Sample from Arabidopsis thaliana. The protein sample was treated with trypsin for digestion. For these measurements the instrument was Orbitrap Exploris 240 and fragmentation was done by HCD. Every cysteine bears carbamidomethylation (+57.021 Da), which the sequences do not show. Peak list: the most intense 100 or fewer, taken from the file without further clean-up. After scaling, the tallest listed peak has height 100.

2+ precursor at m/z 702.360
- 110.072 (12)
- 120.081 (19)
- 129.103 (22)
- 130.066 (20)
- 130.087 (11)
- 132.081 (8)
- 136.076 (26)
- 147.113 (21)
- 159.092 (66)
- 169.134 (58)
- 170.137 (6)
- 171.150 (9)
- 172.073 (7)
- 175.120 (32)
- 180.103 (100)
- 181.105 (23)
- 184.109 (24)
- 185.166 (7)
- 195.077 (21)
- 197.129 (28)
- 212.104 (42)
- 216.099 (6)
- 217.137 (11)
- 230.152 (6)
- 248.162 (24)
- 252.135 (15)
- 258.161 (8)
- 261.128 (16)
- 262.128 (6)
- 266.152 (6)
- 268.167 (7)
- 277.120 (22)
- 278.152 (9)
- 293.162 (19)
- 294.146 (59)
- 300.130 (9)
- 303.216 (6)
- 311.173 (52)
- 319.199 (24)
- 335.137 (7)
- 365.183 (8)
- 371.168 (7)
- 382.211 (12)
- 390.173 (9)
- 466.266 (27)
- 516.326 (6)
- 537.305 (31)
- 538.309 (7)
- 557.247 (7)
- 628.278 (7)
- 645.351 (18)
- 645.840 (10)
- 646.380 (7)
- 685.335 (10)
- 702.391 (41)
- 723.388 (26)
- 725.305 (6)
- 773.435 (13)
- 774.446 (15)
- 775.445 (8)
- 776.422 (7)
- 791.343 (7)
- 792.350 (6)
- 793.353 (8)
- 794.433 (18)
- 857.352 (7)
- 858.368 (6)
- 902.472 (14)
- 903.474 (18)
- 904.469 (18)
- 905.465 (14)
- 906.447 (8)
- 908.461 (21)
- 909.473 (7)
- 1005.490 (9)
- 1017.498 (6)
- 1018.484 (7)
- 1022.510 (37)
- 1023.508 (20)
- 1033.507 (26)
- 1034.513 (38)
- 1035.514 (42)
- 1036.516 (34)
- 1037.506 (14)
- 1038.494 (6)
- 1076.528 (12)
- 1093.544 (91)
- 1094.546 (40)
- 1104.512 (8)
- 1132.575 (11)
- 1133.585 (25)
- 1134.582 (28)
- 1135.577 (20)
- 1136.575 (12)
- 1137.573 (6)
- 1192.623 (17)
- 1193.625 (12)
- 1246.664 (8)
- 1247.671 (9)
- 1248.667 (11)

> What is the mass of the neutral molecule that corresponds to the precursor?
Mass (neutral) 1402.705 Da, computed as (m/z − 1.00728) × 2.

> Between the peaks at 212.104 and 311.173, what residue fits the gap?
The gap comes to 99.069. The residue that fits is valine (V), residue mass 99.068.

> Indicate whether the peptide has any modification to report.
No, there is none to report.

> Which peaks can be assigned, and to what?
147.11 y1, 248.16 y2, 319.20 y3, 466.27 y4, 537.31 y5, 723.39 y6, 794.43 y7, 908.46 y8, 1022.51 y9, 1093.54 y10, 1192.62 y11, 212.10 b2, 311.17 b3, 382.21 b4, 129.10 y1-18, 130.09 y1-17, 230.15 y2-18, 776.42 y7-18, 1005.49 y9-17, 1076.53 y10-17, 195.08 b2-17, 293.16 b3-18, 294.15 b3-17, 365.18 b4-17, 184.11 a2, 169.13 internal-PV-28, 197.13 internal-PV, 268.17 internal-PVA, 300.13 internal-ANN, 371.17 internal-ANNA, 120.08 imm F, 159.09 imm W, 170.14 internal-PV-28 isotope, 538.31 y5 isotope, 1023.51 y9 isotope, 1094.55 y10 isotope, 1193.63 y11 isotope

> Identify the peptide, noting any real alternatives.
NPVANNAWAFATK
Reliability: confident, 99%